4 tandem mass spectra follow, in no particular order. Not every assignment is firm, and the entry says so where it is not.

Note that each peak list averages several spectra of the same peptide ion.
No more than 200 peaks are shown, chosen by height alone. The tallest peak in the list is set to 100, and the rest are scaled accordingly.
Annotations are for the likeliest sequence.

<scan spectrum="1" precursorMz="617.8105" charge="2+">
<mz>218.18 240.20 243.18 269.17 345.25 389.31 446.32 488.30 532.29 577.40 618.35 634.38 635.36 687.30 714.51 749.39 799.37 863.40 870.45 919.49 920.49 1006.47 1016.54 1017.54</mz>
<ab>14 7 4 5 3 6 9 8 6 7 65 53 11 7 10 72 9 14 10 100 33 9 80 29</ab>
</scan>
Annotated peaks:
m/z 218.18: y2+ +AK
m/z 446.32: y4+ +DL
m/z 577.40: y5+ +M
m/z 634.38: y6+ +G
m/z 749.39: y7+ +N(+0.98)
m/z 919.49: y9+ +GL
m/z 1016.54: y10+ +P
m/z 1017.54: b10+
m/z 345.25: a4+
m/z 635.36: y6+ iso1
m/z 920.49: y9+ iso1
Rank 1: AFPGLN(+0.98)GMDLAK (confidence 99%)

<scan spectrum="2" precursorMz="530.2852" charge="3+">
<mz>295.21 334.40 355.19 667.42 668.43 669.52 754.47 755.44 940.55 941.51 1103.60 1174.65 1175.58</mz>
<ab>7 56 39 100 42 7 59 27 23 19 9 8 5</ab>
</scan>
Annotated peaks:
m/z 667.42: y5+
m/z 334.40: y5++
m/z 754.47: y6+ +S
m/z 940.55: y7+ +W
m/z 1103.60: y8+ +Y
m/z 1174.65: y9+ +A
m/z 668.43: y5+ iso1
m/z 755.44: y6+ iso1
m/z 1175.58: y9+ iso1
Rank 1: LSITAYWSPLYFK (confidence 90%)

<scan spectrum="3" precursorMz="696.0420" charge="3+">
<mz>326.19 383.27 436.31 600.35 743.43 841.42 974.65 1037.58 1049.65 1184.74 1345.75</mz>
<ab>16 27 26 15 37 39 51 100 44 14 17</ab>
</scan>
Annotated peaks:
m/z 841.42: y7+
m/z 1037.58: y9+ +PV
m/z 743.43: y14++
m/z 600.35: b5+
m/z 1049.65: b10+
Rank 1: QQLTEAAPPLPVVSVPHM(+15.99)R (confidence 60%)

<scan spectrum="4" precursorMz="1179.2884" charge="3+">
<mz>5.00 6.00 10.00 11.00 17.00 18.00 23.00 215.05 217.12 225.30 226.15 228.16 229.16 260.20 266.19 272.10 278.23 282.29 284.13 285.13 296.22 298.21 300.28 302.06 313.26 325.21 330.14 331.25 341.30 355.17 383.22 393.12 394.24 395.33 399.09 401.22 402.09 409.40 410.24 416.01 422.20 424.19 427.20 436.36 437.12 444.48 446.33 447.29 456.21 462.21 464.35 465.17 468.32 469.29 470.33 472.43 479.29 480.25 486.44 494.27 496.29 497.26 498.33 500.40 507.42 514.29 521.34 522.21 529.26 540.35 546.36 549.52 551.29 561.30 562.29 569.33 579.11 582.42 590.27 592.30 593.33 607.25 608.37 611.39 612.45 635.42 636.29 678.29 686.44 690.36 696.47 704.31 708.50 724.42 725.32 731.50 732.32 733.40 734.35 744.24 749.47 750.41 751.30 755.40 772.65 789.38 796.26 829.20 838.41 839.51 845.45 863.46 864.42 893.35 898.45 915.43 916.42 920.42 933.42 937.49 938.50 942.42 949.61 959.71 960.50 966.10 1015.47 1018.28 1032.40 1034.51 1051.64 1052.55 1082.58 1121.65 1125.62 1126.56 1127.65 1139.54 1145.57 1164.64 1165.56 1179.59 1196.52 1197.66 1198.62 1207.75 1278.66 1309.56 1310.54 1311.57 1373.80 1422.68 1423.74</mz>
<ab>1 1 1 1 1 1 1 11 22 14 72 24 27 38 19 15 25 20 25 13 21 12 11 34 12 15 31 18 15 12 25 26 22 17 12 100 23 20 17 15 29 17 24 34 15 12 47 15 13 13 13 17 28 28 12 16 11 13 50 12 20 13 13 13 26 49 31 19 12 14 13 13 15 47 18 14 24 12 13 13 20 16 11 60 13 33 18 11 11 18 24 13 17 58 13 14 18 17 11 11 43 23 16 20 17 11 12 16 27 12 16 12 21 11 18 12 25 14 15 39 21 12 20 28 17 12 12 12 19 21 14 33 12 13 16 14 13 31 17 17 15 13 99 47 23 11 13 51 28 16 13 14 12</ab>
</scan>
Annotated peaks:
m/z 260.20: y2+ +LK
m/z 446.33: y3+ +W
m/z 561.30: y4+ +D
m/z 838.41: y6+ +NY
m/z 937.49: y7+ +V
m/z 1052.55: y8+ +D
m/z 1139.54: y9+ +S
m/z 1196.52: y10+ +G
m/z 1309.56: y11+ +I
m/z 1422.68: y12+ +L
m/z 401.22: b4+
m/z 514.29: b5+ +L
m/z 611.39: b6+ +P
m/z 949.61: b9+ +LPQ
m/z 1145.57: b11+ +PV
m/z 829.20: b16++
m/z 920.42: y7-NH3+
m/z 1034.51: y8-H2O+
m/z 383.22: b4-H2O+
m/z 496.29: b5-H2O+
m/z 593.33: b6-H2O+
m/z 696.47: a7+
m/z 724.42: y5+ or b7+
m/z 402.09: b4+ iso1
m/z 447.29: y3+ iso1
m/z 562.29: y4+ iso1
m/z 612.45: b6+ iso1
m/z 839.51: y6+ iso1
m/z 938.50: y7+ iso1
m/z 1197.66: y10+ iso1
m/z 1310.54: y11+ iso1
m/z 1423.74: y12+ iso1
Rank 1: AITDLPLPQPVVNNPSVMINLIGSDVNYDWLK (confidence 99%)

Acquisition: Species sampled: Escherichia coli. Fragmentation type: HCD. Fragment tolerance: 0.5 m/z.